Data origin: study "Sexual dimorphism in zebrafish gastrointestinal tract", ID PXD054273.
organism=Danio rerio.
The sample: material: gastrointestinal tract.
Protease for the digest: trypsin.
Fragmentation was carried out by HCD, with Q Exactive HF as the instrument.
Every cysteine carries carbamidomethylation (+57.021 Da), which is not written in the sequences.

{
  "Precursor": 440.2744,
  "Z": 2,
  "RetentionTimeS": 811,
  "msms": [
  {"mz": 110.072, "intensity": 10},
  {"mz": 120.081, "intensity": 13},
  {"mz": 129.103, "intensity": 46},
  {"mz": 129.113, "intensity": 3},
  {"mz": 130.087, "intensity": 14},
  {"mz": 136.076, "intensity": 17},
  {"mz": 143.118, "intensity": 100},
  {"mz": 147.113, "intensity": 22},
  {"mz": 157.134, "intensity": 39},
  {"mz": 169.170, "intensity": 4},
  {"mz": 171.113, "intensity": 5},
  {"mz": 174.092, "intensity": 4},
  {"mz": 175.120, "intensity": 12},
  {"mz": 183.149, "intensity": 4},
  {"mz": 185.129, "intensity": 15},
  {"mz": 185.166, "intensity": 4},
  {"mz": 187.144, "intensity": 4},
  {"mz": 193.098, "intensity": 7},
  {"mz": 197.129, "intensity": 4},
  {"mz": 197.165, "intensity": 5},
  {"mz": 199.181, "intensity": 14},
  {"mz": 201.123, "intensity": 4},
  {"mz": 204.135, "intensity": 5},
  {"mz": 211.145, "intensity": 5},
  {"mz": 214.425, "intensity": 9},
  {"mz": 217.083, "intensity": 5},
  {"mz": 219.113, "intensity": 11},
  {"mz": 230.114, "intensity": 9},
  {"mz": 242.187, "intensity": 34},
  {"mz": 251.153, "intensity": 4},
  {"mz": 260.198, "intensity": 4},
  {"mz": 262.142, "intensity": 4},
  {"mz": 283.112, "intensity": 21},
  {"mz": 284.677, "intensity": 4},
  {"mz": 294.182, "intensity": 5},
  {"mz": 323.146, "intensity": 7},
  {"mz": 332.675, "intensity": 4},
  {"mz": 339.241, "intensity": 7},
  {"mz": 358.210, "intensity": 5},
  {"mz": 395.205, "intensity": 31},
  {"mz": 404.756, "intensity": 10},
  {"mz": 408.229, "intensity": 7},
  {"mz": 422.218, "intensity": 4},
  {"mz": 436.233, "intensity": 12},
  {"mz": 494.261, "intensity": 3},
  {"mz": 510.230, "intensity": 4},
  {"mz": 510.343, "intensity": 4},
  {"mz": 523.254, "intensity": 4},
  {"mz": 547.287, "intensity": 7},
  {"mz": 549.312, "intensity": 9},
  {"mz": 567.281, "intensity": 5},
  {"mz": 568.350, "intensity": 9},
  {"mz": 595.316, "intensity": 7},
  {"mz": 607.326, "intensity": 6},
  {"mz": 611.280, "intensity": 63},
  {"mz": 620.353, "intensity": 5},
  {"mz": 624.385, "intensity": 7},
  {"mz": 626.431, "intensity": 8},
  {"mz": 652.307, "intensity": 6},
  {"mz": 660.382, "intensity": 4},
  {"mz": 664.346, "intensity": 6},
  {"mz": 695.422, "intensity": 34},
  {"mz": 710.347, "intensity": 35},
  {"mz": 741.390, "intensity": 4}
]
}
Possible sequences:
#1 ALANHLIK - 0.98
PTMs: none | Chemical formula: C40H70N12O10 | Calculated monoisotopic mass: 878.5338 Da | Error: +0.5 ppm | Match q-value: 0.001 | Specificity: one end was not made by the enzyme | Residues whose order the peaks leave open: H5-L6
Annotated peaks: 110.072: imm(H); 129.103: y1-H2O; 130.087: y1-NH3; 147.113: y1; 157.134: a2; 185.129: b2; 242.187: y2-H2O; 260.198: y2; 323.146: internal ANH; 404.756: y7^2; 436.233: internal LANH; 510.343: y4; 620.353: b6; 624.385: y5; 695.422: y6